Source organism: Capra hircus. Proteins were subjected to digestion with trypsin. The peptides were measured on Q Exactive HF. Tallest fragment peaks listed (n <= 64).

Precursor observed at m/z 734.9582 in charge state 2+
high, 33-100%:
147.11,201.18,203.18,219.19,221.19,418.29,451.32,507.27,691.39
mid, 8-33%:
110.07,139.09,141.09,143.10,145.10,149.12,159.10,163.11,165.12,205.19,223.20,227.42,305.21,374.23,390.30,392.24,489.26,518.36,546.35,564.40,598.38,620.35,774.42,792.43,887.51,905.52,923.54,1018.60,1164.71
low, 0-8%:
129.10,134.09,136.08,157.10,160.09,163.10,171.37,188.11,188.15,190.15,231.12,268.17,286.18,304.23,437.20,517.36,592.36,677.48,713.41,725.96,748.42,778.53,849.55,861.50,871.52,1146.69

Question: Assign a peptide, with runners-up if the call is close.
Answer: [+304.2054]-SDIATLLK[+304.2054]
Confidence: near certain, 99%

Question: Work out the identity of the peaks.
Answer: {"y1": 451.32, "y2": 564.40, "y3": 677.48, "y4": 778.53, "y5": 849.55, "b1": 392.24, "b2": 507.27, "b3": 620.35, "b4": 691.39, "b5": 792.43, "b6": 905.52, "b7": 1018.60, "b2-H2O": 489.26, "b5-H2O": 774.42, "b6-H2O": 887.51, "a3": 592.36, "p-H2O(2+)": 725.96, "IAT-H2O internal": 268.17, "IAT internal": 286.18, "whole tag": 305.21}